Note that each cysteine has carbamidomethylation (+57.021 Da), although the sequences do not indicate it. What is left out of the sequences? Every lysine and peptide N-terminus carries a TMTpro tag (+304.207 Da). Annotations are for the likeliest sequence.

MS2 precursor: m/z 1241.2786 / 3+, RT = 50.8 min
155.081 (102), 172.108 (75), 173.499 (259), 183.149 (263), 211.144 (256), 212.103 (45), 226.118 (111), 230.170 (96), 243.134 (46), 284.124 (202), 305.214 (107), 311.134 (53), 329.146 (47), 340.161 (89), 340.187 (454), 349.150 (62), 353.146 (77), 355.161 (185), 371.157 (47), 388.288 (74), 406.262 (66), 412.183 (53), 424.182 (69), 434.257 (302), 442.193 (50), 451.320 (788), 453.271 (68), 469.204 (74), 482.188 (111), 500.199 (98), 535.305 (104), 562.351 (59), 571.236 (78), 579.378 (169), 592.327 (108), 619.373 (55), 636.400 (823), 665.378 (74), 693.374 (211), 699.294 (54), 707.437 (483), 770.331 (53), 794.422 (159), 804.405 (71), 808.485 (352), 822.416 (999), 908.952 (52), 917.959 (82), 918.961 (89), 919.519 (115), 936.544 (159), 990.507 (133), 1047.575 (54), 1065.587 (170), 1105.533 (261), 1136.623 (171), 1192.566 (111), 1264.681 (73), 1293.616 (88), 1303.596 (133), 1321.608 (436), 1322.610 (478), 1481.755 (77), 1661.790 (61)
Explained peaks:
451.320	y1
579.378	y2
636.400	y3
707.437	y4
808.485	y5
936.544	y6
1065.587	y7
1136.623	y8
1264.681	y9
917.959	y15 2+
434.257	b1
535.305	b2
592.327	b3
693.374	b4
822.416	b5
990.507	b7
1105.533	b8
1192.566	b9
1321.608	b10
562.351	y2-NH3
619.373	y3-NH3
919.519	y6-NH3
1047.575	y7-H2O
908.952	y15-H2O 2+
804.405	b5-H2O
1303.596	b10-H2O
406.262	a1
665.378	a4
794.422	a5
1293.616	a10
155.081	internal-GP
183.149	internal-PL-CO
211.144	internal-PL
212.103	internal-GGP
226.118	internal-PGA
243.134	internal-LE
284.124	internal-PAD
311.134	internal-EQA-H2O
329.146	internal-EQA
340.187	internal-EPL
355.161	internal-PGAE
371.157	internal-PADS
442.193	internal-PGAES
453.271	internal-PLEL
500.199	internal-PADSE
571.236	internal-PGAESE
305.214	intact tag
1322.610	b10 M+1
Match: ETGTEPADSEPLELGGPGAESEQAEQTAGQK
Probability correct: 99%
PTMs: only the fixed ones
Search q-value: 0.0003
Measured neutral mass: 3720.814 Da

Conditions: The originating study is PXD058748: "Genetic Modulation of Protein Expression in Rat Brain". The sample is from Rattus norvegicus. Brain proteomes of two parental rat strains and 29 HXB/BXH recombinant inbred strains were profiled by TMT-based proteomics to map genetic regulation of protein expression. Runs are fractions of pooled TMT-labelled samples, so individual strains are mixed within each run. Proteins were proteolysed with trypsin. Fragment spectra were generated by HCD and measured on Orbitrap Fusion.